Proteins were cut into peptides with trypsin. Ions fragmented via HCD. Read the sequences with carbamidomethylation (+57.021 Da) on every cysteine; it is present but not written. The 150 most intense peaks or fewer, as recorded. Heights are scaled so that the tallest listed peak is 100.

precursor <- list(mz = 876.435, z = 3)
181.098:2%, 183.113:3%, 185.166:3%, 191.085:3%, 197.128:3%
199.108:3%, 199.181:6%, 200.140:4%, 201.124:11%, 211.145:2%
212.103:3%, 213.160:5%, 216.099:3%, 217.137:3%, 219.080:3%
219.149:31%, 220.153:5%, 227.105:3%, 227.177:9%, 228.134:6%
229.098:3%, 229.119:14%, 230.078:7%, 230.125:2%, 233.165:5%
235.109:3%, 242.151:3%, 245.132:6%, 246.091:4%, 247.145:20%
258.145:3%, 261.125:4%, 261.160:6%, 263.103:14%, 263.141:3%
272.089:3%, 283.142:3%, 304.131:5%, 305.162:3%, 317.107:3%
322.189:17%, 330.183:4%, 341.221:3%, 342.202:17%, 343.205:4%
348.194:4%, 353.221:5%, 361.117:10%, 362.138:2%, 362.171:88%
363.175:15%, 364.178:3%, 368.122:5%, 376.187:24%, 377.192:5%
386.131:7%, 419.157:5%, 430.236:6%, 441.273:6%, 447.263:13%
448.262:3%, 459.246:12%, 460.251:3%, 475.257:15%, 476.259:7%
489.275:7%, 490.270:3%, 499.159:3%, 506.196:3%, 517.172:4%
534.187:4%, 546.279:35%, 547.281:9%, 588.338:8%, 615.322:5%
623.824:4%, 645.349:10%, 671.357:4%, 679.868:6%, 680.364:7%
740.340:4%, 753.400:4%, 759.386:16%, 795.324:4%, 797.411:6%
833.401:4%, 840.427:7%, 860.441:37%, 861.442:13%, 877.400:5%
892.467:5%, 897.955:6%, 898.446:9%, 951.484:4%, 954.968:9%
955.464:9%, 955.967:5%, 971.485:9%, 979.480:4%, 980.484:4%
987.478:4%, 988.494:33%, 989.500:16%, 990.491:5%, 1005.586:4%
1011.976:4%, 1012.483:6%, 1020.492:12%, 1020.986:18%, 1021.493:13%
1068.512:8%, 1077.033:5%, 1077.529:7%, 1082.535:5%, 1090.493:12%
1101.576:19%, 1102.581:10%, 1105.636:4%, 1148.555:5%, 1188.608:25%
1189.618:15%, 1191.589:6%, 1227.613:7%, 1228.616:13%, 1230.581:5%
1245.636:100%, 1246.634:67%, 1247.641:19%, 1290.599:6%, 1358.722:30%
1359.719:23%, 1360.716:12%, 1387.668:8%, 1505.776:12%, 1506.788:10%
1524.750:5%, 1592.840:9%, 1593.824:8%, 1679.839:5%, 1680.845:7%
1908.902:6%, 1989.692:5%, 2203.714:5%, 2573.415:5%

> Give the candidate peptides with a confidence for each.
{"VFDLLMNDSSFIGSLQTNVSHFR": 0.99}

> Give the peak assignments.
183.113 [internal SL-H2O], 199.181 [internal LL-CO], 201.124 [internal SL], 216.099 [internal TN], 217.137 [internal LM-CO], 219.149 [a2], 220.153 [a2+i], 227.177 [internal LL], 229.119 [internal DL], 230.078 [internal ND], 230.125 [y3(2+)], 233.165 [internal FI-CO], 235.109 [internal SF], 242.151 [internal LQ], 245.132 [internal LM], 246.091 [internal MN], 247.145 [b2], 258.145 [internal IGS], 261.160 [internal FI], 263.103 [internal FD], 305.162 [y2-NH3], 322.189 [y2], 330.183 [internal SFI-H2O], 342.202 [internal DLL], 343.205 [internal DLL+i], 348.194 [internal SFI], 361.117 [internal MND], 362.171 [b3], 363.175 [b3+i], 364.178 [b3+2i], 376.187 [internal FDL], 377.192 [internal FDL+i], 447.263 [a4], 459.246 [y3], 460.251 [y3+i], 475.257 [b4], 476.259 [b4+i], 489.275 [internal FDLL], 546.279 [y4], 547.281 [y4+i], 588.338 [b5], 645.349 [y5], 671.357 [y12-NH3(2+)], 679.868 [y12(2+)], 680.364 [y12(2+)+i], 753.400 [y13(2+)], 759.386 [y6], 840.427 [y15(2+)], 860.441 [y7], 861.442 [y7+i], 897.955 [y16(2+)], 954.968 [y17(2+)], 955.464 [y17(2+)+i], 955.967 [y17(2+)+2i], 971.485 [y8-NH3], 988.494 [y8], 989.500 [y8+i], 1011.976 [y18-NH3(2+)], 1012.483 [y18-NH3(2+)+i], 1020.492 [y18(2+)], 1020.986 [y18(2+)+i], 1021.493 [y18(2+)+2i], 1068.512 [y19-NH3(2+)], 1077.033 [y19(2+)], 1077.529 [y19(2+)+i], 1101.576 [y9], 1102.581 [y9+i], 1188.608 [y10], 1189.618 [y10+i], 1227.613 [y11-H2O], 1228.616 [y11-NH3], 1245.636 [y11], 1246.634 [y11+i], 1247.641 [y11+2i], 1358.722 [y12], 1359.719 [y12+i], 1360.716 [y12+2i], 1505.776 [y13], 1506.788 [y13+i], 1592.840 [y14], 1679.839 [y15], 1680.845 [y15+i], 1908.902 [y17]

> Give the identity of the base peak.
m/z 1245.636 is y11: the last 11 residues (GSLQTNVSHFR), charge 1+.

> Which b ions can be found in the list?
b2, b3, b4 and b5.

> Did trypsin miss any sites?
Zero missed sites.

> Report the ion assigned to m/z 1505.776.
You are looking at y13 at m/z 1505.776, which corresponds to the last 13 residues (FIGSLQTNVSHFR), charge 1+.